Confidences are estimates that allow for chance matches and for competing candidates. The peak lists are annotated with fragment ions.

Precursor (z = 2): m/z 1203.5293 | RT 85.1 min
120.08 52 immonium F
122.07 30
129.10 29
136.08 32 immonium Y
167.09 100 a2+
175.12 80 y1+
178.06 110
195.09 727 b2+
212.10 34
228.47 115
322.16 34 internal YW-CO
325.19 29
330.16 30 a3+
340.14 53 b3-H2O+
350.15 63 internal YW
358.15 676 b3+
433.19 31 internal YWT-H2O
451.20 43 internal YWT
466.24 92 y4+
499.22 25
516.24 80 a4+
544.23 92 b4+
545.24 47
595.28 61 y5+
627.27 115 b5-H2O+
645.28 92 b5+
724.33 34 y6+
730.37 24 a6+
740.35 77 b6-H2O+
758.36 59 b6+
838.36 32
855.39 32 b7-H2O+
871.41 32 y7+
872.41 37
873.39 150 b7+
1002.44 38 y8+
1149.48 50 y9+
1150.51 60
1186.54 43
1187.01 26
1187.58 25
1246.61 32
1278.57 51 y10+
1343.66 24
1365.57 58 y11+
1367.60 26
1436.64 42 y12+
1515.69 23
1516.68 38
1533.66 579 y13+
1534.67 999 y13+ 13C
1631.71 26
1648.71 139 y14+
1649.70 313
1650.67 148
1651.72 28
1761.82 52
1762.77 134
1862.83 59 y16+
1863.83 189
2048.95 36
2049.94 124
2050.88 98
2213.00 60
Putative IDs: {"GHYWTIDPASEFMFEEGSFR": "very strong, 99%"}
Mods: none; Chemical formula: C111H148N26O33S; Calculated monoisotopic mass: 2405.0423 Da; Error: +0.7 ppm; Explained intensity: 71%; Bonds covered: 16 of 19; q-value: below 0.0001; Neutral mass: 2405.044 Da; Residues the ladder does not order: G1-H2, G17-F19

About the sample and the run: The sample was prepared from Homo sapiens. Experimental condition: strain: HEK-293T; material: nuclear extract; extract: mNeonGreen-Trap immunoprecipitation. The proteins had been digested by trypsin. Precursors were fragmented using HCD; instrument: Orbitrap Exploris 480.